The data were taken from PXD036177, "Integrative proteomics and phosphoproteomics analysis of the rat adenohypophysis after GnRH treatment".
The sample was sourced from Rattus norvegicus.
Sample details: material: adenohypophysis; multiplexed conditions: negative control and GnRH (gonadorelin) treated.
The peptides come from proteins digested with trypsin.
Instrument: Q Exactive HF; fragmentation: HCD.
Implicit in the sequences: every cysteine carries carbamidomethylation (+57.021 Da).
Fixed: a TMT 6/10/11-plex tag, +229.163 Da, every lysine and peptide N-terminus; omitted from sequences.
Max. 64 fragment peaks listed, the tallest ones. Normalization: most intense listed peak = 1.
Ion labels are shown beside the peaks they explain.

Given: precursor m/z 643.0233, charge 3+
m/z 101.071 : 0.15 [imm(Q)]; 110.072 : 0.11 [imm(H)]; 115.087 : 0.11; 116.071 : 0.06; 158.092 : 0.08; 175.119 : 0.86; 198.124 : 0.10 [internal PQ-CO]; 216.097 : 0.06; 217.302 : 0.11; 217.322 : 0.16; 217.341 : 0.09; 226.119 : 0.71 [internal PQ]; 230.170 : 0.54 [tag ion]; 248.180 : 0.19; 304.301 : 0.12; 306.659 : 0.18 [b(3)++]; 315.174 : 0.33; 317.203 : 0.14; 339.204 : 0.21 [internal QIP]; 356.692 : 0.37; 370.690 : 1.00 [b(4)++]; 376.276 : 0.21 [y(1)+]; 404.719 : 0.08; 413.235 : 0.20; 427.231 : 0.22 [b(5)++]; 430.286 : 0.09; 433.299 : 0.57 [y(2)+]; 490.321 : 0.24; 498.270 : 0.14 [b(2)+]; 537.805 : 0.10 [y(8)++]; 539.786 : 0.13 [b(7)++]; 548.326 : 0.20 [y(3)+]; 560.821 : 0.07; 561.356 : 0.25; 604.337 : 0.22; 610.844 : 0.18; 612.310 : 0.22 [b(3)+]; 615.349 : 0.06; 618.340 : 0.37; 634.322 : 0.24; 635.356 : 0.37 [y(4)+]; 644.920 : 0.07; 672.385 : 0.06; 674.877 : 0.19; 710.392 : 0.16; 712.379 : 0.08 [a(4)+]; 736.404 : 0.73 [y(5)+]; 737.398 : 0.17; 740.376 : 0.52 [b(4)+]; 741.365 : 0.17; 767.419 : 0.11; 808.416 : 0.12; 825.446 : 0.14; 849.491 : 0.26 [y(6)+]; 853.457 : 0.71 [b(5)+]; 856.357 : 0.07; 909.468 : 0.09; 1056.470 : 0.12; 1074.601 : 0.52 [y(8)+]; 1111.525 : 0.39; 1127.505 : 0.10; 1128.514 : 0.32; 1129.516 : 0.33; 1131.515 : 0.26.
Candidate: MHNQIPQITSDGK
Confidence: confident, 99%
Mods: only the fixed ones
Theoretical neutral mass: 1926.0399 Da
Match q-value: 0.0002
Source protein: ATP-dependent RNA helicase DDX1 (Ddx1, Q641Y8)
Location: 387-399
Observed mass: 1926.048 Da
Stretches of unproven order: M1-H2, P6-Q7